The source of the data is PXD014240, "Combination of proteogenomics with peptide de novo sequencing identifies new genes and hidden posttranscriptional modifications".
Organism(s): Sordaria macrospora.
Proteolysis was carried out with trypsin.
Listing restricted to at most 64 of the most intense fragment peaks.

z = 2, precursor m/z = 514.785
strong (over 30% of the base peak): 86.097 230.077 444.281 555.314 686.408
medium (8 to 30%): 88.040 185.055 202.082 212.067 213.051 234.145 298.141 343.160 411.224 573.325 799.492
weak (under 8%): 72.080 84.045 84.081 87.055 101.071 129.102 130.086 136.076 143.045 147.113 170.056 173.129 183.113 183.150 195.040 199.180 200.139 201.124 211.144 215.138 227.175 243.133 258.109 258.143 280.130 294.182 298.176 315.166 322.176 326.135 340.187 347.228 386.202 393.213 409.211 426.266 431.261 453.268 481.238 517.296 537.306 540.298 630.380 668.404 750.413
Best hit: DNILEPLSK, probability 99%
Monoisotopic mass: 1027.5550 Da; Intensity explained: 83%; Bond coverage: 7 of 8; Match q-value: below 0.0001; Source protein: Enoyl reductase (ER) domain-containing protein (SMACR_08655, A0A8S8ZHV9); Position in protein: 268-276; Protein's organism: Sordaria macrospora; Observed mass: 1027.555 Da; Order not fixed by the main ion series: D1-N2
Peaks accounted for: b(2) = 230.077; y(4) = 444.281; y(6) = 686.408; imm. L/I = 86.097; y(5)-H2O = 555.314; y(5) = 573.325; y(2) = 234.145; y(7) = 799.492; b(3) = 343.160; b(2)-H2O = 212.067; b(2)-NH3 = 213.051; a(2) = 202.082; a(1) = 88.040; y(1)-H2O = 129.102; a(3) = 315.166; y(1) = 147.113; int. PLS = 298.176; y(3) = 347.228; int. PL = 211.144; int. IL-CO = 199.180; int. PL-CO = 183.150; b(3)-NH3 = 326.135; int. LE = 243.133; int. LEP = 340.187; int. IL = 227.175; imm. K-NH3 = 84.081; imm. N = 87.055; imm. E-H2O = 84.045; y(1)-NH3 = 130.086; int. ILEP = 453.268; int. LS = 201.124; int. LS-CO = 173.129; int. LEP-H2O = 322.176; int. LS-H2O = 183.113; y(6)-H2O = 668.404; int. LE-CO = 215.138